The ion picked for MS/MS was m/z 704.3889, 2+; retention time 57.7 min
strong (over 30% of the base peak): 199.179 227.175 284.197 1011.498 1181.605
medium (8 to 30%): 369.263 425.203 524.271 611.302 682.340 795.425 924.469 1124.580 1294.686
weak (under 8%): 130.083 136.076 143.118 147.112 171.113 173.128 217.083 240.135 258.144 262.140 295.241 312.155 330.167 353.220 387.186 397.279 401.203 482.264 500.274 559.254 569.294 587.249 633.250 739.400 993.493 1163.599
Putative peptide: ILGLSELASVYDK - very strong
PTMs: none | Elemental formula: C64H106N14O21 | Theoretical neutral mass: 1406.7657 Da | Neutral mass: 1406.763 Da | Residues whose order the peaks leave open: none
Peaks accounted for: 147.112 is y1; 262.140 is y2; 425.203 is y3; 524.271 is y4; 611.302 is y5; 682.340 is y6; 795.425 is y7; 924.469 is y8; 1011.498 is y9; 1124.580 is y10; 1181.605 is y11; 1294.686 is y12; 227.175 is b2; 284.197 is b3; 397.279 is b4; 993.493 is y9-H2O; 1163.599 is y11-H2O; 199.179 is a2; 143.118 is internal LG-CO; 171.113 is internal LG; 217.083 is internal SE; 240.135 is internal GLS-H2O; 258.144 is internal GLS; 312.155 is internal LSE-H2O; 330.167 is internal LSE; 387.186 is internal GLSE; 401.203 is internal SELA; 136.076 is imm. Y

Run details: Proteins were proteolysed with trypsin.